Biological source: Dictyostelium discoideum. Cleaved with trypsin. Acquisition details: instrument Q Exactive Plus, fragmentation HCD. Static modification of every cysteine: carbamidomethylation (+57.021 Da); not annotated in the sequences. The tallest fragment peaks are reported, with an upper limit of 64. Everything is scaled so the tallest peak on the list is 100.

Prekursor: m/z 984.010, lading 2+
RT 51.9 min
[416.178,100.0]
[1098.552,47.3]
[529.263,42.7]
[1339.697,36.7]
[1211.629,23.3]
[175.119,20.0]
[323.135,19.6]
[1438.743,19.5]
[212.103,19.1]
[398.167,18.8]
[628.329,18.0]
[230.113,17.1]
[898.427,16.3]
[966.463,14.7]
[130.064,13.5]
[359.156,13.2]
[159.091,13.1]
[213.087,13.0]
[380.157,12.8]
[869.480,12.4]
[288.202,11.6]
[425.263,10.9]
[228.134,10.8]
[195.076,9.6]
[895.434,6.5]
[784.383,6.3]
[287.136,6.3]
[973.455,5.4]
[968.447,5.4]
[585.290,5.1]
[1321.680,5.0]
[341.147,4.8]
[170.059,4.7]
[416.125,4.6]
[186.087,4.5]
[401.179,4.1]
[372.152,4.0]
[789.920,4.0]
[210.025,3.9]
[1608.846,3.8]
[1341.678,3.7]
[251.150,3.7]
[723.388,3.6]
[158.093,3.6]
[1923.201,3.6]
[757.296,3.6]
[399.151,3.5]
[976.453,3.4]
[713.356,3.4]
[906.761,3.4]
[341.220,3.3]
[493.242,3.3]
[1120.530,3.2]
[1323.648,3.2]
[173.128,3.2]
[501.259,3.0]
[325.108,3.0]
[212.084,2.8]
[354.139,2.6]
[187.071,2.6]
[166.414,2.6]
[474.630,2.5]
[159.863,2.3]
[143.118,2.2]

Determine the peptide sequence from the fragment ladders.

The precursor at m/z 984.010 with charge 2+ has a neutral mass of 1966.005 Da.

The y ladder begins at 19.018 (water plus a proton) and is read from the C-terminus:
y1 175.119: +156.101 = R
y2 288.202: +113.083 = L/I
y3 425.263: +137.061 = H
y4 585.290: +160.027 = C(+57.02)
y5 713.356: +128.066 = Q
y6 784.383: +71.027 = A
y7 898.427: +114.044 = N
y9 1098.552: +200.125 = a gap (could be L/I + S, or T + V, in either order)
y10 1211.629: +113.077 = L/I
y11 1339.697: +128.068 = Q
Step from the final y ion to the whole peptide (MH+): 627.32 = an unresolved gap

Start at 1.007 (a proton) and follow the b series from the N-terminus:
b ion 359.156: +358.149 = an unresolved gap
b ion 416.178: +57.022 = G
b ion 529.263: +113.085 = L/I
b ion 628.329: +99.066 = V
b ion 869.480: +241.151 = a gap (could be L/I + Q, in either order)

Together the steps give (358.149 Da)GLVQL(200.125 Da)NAQCHLR, with each open stretch written as its mass. Leu and Ile weigh the same, so both are written L.

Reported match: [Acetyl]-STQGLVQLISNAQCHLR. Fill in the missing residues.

358.149: [Acetyl]-STQ, 358.149 by calculation
200.125: IS, 200.116 by calculation
Total: 1966.005 Da calculated, 1966.005 Da from the precursor.

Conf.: very high, 99%
Matched peaks: 158.09 = y1-NH3, 175.12 = y1, 186.09 = int. QG, 212.10 = int. TQ-H2O, 213.09 = b2-H2O, 228.13 = int. VQ, 230.11 = int. TQ, 251.15 = int. HL, 287.14 = int. TQG, 288.20 = y2, 341.15 = b3-H2O, 341.22 = int. LVQ, 359.16 = b3, 398.17 = b4-H2O, 399.15 = b4-NH3, 401.18 = int. SNAQ, 416.18 = b4, 425.26 = y3, 493.24 = y8^2, 529.26 = b5, 585.29 = y4, 628.33 = b6, 713.36 = y5, 784.38 = y6, 869.48 = b8, 898.43 = y7, 968.45 = y8-NH3, 1098.55 = y9, 1211.63 = y10, 1321.68 = y11-H2O, 1339.70 = y11, 1438.74 = y12, 1608.85 = y14